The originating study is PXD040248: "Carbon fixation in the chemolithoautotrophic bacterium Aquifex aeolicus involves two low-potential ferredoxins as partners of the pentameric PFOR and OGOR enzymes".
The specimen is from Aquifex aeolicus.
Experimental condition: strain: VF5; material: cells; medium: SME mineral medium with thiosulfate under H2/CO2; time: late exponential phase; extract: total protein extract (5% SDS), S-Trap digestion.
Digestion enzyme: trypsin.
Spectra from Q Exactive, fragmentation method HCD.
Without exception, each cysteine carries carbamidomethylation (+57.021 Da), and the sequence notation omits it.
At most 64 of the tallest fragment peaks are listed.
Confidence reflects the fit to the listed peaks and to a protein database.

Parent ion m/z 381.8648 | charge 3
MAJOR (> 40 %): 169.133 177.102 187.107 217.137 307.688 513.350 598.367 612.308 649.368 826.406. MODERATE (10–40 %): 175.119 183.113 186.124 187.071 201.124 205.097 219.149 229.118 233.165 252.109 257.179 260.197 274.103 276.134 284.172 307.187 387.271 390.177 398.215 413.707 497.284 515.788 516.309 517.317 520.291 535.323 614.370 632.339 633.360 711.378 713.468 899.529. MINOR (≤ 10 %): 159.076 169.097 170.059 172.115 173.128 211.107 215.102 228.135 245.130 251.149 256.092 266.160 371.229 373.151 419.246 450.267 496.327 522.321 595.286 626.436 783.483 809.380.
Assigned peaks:
284.17 y2 +HK
398.22 y3 +N
497.28 y4 +V
612.31 y5 +D
711.38 y6 +V
826.41 y7 +D
413.71 y7++
205.10 b2 +GF
266.16 y2-H2O
595.29 y5-NH3
809.38 y7-NH3
177.10 a2
Peptide: GFIDVDVNHK
Reliability: very high
Calculated mass: 1142.5720 Da
Bond coverage: 7 of 9
Measured neutral mass: 1142.573 Da
Order not shown by the fragments: G1-F2, H9-K10